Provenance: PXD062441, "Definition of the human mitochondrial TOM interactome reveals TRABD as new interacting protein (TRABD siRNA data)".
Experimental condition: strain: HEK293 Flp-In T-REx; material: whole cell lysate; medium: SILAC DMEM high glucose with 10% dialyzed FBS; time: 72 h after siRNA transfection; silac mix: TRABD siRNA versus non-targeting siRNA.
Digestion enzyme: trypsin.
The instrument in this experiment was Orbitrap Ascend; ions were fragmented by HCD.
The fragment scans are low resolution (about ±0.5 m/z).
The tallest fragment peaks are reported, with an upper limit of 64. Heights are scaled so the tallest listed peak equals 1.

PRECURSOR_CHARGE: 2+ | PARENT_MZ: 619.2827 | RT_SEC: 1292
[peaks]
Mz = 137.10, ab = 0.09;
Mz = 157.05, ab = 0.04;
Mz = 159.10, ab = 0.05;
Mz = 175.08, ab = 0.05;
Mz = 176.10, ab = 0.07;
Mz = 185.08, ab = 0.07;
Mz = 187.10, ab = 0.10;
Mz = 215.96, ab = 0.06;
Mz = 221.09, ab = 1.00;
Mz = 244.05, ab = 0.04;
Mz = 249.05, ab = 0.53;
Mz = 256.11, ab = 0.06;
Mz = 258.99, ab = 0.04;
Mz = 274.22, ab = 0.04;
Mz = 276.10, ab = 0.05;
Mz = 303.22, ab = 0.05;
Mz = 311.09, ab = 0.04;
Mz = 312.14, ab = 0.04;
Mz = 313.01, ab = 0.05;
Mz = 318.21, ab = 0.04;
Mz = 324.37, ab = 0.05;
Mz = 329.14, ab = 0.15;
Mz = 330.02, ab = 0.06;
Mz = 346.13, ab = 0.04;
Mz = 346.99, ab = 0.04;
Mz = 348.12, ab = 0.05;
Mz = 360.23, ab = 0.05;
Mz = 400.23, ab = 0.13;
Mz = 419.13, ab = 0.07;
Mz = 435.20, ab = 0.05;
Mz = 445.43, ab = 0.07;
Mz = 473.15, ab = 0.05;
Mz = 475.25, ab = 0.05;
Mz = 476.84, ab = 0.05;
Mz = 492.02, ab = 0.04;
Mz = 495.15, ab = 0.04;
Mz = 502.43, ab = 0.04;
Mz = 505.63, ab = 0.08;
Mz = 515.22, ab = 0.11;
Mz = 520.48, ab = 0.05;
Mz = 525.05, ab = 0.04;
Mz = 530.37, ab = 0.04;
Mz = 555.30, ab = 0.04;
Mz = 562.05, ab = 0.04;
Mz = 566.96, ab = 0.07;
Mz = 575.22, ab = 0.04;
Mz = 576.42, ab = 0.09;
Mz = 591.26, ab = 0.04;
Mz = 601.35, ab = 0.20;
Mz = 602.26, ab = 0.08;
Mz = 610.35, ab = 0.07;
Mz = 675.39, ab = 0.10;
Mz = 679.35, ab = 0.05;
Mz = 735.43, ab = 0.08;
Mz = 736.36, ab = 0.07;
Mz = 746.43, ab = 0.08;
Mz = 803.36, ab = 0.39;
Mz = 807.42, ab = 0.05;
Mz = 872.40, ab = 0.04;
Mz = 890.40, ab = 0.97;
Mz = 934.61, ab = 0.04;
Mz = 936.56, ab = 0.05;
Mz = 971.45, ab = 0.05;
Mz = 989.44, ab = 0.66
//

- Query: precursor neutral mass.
  By the relation M = (m/z − 1.00728) × 2, M is 1236.551 Da.

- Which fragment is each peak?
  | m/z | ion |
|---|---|
| 329.14 | y3+ +SSK(+8.01) |
| 400.23 | y4+ +A |
| 515.22 | y5+ +D |
| 675.39 | y6+ +C(+57.02) |
| 803.36 | y8+ +GA |
| 890.40 | y9+ +S |
| 989.44 | y10+ +V |
| 249.05 | b2+ +TF |
| 348.12 | b3+ +V |
| 435.20 | b4+ +S |
| 137.10 | y1-H2O+ |
| 312.14 | y3-NH3+ |
| 872.40 | y9-H2O+ |
| 971.45 | y10-H2O+ |
| 221.09 | a2+ |

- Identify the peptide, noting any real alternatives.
  * TFVSGAC(+57.02)DASSK(+8.01)	0.99

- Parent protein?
  Guanine nucleotide-binding protein subunit beta-4 (GNB4, Q9HAV0), residues 198 to 209.